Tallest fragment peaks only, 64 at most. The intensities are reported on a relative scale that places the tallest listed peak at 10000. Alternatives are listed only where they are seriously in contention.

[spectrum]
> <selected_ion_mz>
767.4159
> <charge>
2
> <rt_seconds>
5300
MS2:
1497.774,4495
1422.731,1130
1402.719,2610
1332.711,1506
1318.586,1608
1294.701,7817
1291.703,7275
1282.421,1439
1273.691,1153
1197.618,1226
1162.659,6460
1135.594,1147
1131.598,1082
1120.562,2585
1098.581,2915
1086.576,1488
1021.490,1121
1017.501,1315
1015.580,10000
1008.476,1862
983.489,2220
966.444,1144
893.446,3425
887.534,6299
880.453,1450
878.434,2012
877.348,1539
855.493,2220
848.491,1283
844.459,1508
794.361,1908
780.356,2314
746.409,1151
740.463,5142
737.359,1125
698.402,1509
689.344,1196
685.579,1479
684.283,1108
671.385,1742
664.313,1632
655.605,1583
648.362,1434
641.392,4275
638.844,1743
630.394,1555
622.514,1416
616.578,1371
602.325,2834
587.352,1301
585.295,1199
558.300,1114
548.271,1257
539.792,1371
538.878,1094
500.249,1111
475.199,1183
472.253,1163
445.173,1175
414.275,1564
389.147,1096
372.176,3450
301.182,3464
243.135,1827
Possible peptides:
1) IEEFGAFVNLLPGK	99%
Modifications: none | Precursor mass error: -4.3 ppm
Fragment assignments:
* 243.135 = b2
* 301.182 = y3
* 372.176 = b3
* 414.275 = y4
* 641.392 = y6
* 740.463 = y7
* 794.361 = b7
* 887.534 = y8
* 893.446 = b8
* 1015.580 = y10
* 1120.562 = b10
* 1162.659 = y11
* 1273.691 = y12-H2O
* 1291.703 = y12
* 1402.719 = y13-H2O

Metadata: Proteolytic enzyme: trypsin. For these measurements the instrument was timsTOF Pro.